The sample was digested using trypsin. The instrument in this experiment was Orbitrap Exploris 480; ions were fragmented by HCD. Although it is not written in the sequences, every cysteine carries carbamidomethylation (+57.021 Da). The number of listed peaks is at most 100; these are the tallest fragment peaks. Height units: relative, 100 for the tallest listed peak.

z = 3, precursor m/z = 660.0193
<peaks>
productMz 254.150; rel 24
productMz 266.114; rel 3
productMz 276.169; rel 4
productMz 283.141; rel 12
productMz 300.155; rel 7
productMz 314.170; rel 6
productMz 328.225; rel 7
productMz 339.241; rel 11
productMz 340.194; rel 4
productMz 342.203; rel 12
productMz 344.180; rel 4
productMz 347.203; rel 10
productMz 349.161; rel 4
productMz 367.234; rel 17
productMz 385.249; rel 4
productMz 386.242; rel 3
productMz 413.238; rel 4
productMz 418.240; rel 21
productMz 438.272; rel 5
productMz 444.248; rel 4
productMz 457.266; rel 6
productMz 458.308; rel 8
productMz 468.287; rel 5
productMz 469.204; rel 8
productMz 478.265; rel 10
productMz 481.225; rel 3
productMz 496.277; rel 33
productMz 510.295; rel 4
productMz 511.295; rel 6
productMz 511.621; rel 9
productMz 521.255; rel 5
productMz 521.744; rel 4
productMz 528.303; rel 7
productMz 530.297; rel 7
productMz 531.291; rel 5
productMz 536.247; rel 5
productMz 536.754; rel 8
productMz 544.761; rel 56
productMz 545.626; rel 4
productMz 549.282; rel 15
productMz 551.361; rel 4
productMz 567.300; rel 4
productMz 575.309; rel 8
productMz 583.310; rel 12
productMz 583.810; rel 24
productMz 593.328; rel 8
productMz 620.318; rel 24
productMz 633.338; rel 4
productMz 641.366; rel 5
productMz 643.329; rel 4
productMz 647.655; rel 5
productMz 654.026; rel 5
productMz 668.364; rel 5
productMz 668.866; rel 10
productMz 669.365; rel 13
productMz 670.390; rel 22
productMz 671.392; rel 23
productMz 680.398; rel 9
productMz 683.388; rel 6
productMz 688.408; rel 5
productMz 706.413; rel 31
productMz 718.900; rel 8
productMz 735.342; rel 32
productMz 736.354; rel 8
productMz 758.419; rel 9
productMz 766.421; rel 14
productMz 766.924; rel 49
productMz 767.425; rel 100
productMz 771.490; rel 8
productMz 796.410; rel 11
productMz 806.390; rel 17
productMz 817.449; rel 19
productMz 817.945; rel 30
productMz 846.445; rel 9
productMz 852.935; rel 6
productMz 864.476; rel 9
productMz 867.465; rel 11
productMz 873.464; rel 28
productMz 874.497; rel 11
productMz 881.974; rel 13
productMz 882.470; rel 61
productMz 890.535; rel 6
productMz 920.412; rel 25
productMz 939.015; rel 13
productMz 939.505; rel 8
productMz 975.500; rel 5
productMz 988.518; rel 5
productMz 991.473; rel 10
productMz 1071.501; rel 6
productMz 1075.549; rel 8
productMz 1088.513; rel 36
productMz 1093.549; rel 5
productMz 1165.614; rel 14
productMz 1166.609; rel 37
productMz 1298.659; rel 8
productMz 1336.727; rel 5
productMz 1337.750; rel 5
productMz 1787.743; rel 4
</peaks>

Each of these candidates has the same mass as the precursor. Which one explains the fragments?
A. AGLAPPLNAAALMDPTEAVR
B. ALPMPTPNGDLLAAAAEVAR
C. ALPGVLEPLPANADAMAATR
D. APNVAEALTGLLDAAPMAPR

C = ALPGVLEPLPANADAMAATR. Counting the matched b and y ions gives 1 for A, 1 for B, 16 for C and 4 for D.

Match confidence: 99%
Fragment annotation:
276.169	y2
347.203	y3
418.240	y4
549.282	y5
620.318	y6
735.342	y7
806.390	y8
920.412	y9
991.473	y10
1088.513	y11
544.761	y11 2+
1298.659	y13
438.272	b5
551.361	b6
680.398	b7
890.535	b9
1071.501	y11-NH3
536.247	y11-NH3 2+
654.026	precursor-H2O 3+
254.150	PGV internal
283.141	PAN internal
367.234	LPGV internal
469.204	PANAD internal
496.277	PGVLE internal
593.328	PGVLEP internal
Another precursor seems to contribute: VLETPVGLPNHFPDVIAR, charge 3, m/z 658.70; its peaks: b3 342.203, y4 458.308, y6 670.390, y10 1165.614